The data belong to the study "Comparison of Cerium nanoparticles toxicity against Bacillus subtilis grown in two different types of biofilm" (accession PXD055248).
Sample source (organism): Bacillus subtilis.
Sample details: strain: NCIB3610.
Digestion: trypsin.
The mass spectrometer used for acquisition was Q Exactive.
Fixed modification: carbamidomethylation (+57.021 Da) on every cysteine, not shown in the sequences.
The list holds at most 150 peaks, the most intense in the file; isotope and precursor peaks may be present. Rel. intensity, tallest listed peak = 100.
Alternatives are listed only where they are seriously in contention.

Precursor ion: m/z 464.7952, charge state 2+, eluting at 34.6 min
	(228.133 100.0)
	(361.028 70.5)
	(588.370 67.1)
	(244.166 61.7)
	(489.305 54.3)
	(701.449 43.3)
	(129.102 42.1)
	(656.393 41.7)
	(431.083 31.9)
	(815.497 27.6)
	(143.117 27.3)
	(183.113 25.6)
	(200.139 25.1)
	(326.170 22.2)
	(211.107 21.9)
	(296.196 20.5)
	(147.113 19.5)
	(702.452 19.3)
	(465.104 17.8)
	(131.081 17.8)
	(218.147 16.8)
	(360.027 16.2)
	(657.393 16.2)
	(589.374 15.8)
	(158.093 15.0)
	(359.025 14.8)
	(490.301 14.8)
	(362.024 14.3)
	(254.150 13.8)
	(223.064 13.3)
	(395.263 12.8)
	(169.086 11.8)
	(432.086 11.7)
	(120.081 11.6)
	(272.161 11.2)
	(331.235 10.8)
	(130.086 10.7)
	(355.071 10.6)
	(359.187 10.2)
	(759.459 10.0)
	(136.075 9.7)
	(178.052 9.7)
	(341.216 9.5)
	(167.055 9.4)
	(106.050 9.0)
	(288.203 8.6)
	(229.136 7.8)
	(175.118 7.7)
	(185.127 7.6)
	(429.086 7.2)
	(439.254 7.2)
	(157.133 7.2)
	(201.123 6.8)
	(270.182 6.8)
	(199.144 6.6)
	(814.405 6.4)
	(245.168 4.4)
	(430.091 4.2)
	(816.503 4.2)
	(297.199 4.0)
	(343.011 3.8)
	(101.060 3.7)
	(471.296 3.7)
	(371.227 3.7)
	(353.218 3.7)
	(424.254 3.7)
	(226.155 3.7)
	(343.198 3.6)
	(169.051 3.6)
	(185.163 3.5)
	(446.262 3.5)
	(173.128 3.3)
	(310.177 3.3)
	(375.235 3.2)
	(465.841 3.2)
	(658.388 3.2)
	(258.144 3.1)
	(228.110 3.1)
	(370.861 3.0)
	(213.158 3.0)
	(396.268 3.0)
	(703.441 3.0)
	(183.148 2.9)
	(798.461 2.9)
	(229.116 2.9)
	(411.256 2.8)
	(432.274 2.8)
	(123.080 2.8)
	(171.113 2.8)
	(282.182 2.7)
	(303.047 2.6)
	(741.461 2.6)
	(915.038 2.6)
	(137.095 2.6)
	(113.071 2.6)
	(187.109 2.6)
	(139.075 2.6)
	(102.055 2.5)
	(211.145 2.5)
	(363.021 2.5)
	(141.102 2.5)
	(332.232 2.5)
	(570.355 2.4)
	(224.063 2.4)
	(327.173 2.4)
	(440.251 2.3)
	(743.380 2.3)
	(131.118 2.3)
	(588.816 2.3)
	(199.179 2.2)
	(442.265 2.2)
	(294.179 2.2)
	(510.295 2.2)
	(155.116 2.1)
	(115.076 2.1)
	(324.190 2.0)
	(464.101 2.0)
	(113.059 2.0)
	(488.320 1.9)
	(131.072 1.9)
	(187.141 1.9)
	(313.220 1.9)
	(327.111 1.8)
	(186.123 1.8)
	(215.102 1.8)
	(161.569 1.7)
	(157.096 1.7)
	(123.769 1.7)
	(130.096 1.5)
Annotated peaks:
y1 +K 147.113
y2 +A 218.147
y3 +L 331.235
y4 +T 432.274
y5 +G 489.305
y6 +V 588.370
y7 +I 701.449
y8 +N 815.497
b2 +LN 228.133
b3 +I 341.216
y1-H2O 129.102
y1-NH3 130.086
y2-NH3 201.123
y5-H2O 471.296
y6-H2O 570.355
y8-NH3 798.461
b2-NH3 211.107
b3-NH3 324.190
a2 200.139
a3 313.220
GTL-H2O internal 254.150
VGT internal 258.144
IVG internal 270.182
GTL internal 272.161
GTLA internal 343.198
IVGT internal 371.227
b2 13C 229.136
y6 13C 589.374
y7 13C 702.452
y8 13C 816.503
Top candidate: LNIVGTLAK
Probability correct: 0.99
Also possible: none in contention
Mods: none
Chemical formula: C42H77N11O12
Calculated mass: 927.5753 Da
Precursor error: +0.6 ppm
Bonds covered: 8 of 8
Source protein: Probable 6-phospho-beta-glucosidase (licH, P46320)
Neutral mass: 927.576 Da
Order taken from the database: none